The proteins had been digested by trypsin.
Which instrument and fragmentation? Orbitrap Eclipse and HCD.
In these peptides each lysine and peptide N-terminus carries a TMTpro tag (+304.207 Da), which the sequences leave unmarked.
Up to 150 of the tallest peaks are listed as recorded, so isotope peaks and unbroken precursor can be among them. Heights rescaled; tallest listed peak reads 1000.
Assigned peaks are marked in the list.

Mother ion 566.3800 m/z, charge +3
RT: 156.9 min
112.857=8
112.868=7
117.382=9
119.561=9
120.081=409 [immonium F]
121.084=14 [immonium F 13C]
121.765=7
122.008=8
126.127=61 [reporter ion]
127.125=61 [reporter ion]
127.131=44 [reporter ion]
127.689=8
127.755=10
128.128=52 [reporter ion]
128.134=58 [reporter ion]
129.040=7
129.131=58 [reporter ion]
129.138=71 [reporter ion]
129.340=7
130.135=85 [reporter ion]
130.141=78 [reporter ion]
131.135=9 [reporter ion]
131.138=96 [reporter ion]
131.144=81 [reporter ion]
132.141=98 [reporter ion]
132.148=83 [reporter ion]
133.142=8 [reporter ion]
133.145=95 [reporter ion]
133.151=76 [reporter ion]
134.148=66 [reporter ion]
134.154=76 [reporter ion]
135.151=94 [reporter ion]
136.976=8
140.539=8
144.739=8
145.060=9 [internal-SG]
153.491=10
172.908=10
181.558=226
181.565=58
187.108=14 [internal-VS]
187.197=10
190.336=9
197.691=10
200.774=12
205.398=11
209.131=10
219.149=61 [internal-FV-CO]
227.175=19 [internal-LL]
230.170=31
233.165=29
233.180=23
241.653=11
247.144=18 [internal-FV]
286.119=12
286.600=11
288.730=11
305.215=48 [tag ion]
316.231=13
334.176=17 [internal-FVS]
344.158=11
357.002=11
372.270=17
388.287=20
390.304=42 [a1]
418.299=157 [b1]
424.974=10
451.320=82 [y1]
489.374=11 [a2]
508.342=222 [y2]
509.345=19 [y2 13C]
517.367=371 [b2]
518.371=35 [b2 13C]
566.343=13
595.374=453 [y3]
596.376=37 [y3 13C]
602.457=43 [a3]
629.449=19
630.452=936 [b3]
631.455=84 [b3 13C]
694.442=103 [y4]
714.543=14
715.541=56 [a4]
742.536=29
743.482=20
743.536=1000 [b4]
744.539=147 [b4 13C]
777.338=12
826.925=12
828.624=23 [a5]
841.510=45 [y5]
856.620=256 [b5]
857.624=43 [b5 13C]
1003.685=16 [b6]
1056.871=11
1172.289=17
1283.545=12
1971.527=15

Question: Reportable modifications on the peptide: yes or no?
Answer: No, nothing to report.

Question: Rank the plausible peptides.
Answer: IVLLIFVSGK
Confidence in the match: 0.99

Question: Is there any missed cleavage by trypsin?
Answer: Count: 0.

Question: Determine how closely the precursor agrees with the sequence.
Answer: Calc. m/z 566.3789, error +2.0 ppm.